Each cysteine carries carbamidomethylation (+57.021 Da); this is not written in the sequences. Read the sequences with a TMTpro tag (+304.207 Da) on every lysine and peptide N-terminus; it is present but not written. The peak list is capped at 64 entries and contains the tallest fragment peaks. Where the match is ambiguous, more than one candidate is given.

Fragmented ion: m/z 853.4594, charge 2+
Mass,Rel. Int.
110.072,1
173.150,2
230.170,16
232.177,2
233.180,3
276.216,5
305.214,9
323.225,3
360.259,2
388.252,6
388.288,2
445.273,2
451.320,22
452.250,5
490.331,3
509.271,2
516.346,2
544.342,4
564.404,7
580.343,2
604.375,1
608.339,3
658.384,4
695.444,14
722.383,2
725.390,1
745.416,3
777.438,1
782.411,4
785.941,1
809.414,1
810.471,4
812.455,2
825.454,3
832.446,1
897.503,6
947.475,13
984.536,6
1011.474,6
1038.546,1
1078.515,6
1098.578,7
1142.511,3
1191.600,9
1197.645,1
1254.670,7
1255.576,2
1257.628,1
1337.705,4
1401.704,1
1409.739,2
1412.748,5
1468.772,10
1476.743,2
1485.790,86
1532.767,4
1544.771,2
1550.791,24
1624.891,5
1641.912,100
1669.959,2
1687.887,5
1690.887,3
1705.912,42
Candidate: M[Oxidation]GVNSSDMLK (high, 99%)
Modifications: oxidation on M1 | Molecular formula: C59[13C]14H126N14[15N]4O23S2 | Calculated mass: 1704.9036 Da | Error: +0.4 ppm | Bond coverage: 9 of 9 | Protein: Myosin heavy chain, cardiac muscle isoform isoform X3 (LOC103050634, A0A9F2QWV4) | Residues: 477-486 | Species: Python bivittatus
Fragment annotation:
* 305.214 = cleaved tag
* 445.273 = b(2)-CH4SO
* 451.320 = y(1)
* 452.250 = b(1)
* 509.271 = b(2)
* 544.342 = b(3)-CH4SO
* 564.404 = y(2)
* 580.343 = a(3)
* 608.339 = b(3)
* 658.384 = b(4)-CH4SO
* 695.444 = y(3)
* 722.383 = b(4)
* 745.416 = b(5)-CH4SO
* 809.414 = b(5)
* 810.471 = y(4)
* 832.446 = b(6)-CH4SO
* 897.503 = y(5)
* 947.475 = b(7)-CH4SO
* 984.536 = y(6)
* 1011.474 = b(7)
* 1078.515 = b(8)-CH4SO
* 1098.578 = y(7)
* 1142.511 = b(8)
* 1191.600 = b(9)-CH4SO
* 1197.645 = y(8)
* 1254.670 = y(9)
* 1705.912 = parent

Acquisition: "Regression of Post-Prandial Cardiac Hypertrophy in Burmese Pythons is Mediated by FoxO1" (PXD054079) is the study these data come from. Species of origin: Python bivittatus. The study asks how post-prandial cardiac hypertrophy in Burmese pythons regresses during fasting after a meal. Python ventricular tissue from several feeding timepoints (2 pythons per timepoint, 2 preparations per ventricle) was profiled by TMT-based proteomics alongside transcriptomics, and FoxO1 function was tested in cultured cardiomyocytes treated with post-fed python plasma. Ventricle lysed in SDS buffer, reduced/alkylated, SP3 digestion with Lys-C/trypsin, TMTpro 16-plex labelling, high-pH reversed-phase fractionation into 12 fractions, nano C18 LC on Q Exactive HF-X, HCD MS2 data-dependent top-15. The sample: material: heart ventricle tissue; mixed: pooled feeding timepoints (TMT multiplex). Enzyme used for proteolysis: trypsin. Acquisition instrument: Q Exactive HF-X. Fragment peaks have been charge-reduced to 1+ wherever their charge could be determined.